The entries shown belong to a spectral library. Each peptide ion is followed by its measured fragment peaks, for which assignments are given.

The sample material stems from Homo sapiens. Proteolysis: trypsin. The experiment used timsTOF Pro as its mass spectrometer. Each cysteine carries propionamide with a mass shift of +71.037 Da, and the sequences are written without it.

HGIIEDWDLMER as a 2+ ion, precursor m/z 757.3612
290.161 143 b3-H2O
308.173 575 b3
309.169 101
353.220 66
368.154 85
368.165 81
393.262 135 a4
402.226 77
411.193 71
420.182 111
421.257 556 b4
422.254 68
435.203 120 y3
439.186 85
442.265 77
471.291 82
498.244 78
501.195 66
504.296 108
522.306 129 a5
528.246 113
546.179 122 int. EDWD
548.289 670 y4
550.299 503 b5
636.317 105
648.337 81
660.317 96 y10++
663.317 164 y5
665.324 589 b6
689.353 73
699.408 117
705.374 70
735.350 85
740.350 96
748.354 351 precursor-H2O++
749.355 448
755.357 67
759.410 91
779.444 282
783.372 149
802.443 71
846.474 78
849.393 657 y6
854.447 86
859.466 323
949.513 74
964.413 348 y7
966.424 361 b8
967.443 118
972.549 74
974.463 71
1079.509 68 b9
1093.461 633 y8
1096.476 69
1128.586 80
1171.592 77
1206.545 999 y9
1210.541 95 b10
1319.627 371 y10
1376.646 535 y11
1376.679 75
1377.645 581 y11 M+1
1378.629 83
1378.666 241
Confidence: 0.99

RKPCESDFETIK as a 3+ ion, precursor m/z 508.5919
260.198 40 y2
285.206 49 b2
347.192 44
351.209 29
361.247 44 y3
367.185 233
396.237 48
414.205 24
424.702 34
432.222 103
444.207 40 b7++
456.255 40
467.733 27
469.935 34
473.218 41
473.728 31
475.182 26
480.230 27
487.266 24
488.247 32
490.288 35 y4
491.725 26
495.735 24
503.739 41
504.250 51
517.745 151 b8++
528.313 30
529.237 25
531.291 25
547.314 26
556.306 40 b4
559.251 32
568.762 30
573.255 27 b9-H2O++
577.331 25
579.291 81
582.259 70 b9++
607.286 41
614.314 25
618.352 53
620.286 47 y10++
623.776 42 b10-H2O++
624.276 54 b10-NH3++
632.785 59 b10++
636.314 269
637.352 44 y5
648.347 41
685.346 26 b5
686.351 32
690.351 29
716.337 32
733.362 999
752.381 62 y6
772.377 27 b6
774.437 54
839.406 51 y7
848.391 213
849.431 24
858.363 30
887.403 80 b7
1163.511 29 b9
1236.561 32
1246.561 38 b10-H2O
1264.571 24 b10
Confidence: 0.99